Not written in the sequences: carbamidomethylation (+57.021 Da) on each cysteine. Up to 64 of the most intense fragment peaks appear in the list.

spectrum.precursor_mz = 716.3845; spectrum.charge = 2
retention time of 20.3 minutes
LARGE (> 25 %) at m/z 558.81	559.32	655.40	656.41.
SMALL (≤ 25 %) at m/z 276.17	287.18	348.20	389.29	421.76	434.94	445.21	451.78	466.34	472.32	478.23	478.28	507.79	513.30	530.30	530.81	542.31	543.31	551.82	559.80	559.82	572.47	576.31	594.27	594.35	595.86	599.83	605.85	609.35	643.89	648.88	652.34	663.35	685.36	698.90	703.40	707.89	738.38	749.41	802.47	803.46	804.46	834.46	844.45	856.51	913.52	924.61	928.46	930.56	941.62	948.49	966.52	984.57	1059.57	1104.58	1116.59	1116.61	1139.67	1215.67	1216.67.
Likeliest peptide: IHQYLFQEGVVV (0.99)
Chemical formula: C68H102N16O18
Calculated mass: 1430.7558 Da
Bonds covered: 7 of 11
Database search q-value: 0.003
Observed mass: 1430.754 Da
Specificity: one end was not made by the enzyme
Order not fixed by the main ion series: I1-Y4
Matched peaks:
530.30,b8^2+
542.31,b4
558.81,b9^2+
655.40,b5
802.47,b6
913.52,b7-NH3
930.56,b7
1059.57,b8
1116.59,b9
1215.67,b10
1216.67,b10 M+1

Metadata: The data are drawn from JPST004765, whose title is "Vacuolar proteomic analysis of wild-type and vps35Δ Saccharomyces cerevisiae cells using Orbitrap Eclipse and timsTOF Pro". Sample origin: Saccharomyces cerevisiae. Sample details: strain: BY4741; material: isolated vacuoles; genotype: wild type; time: stationary phase. Protease used: trypsin. Fragment tolerance: 0.5 m/z.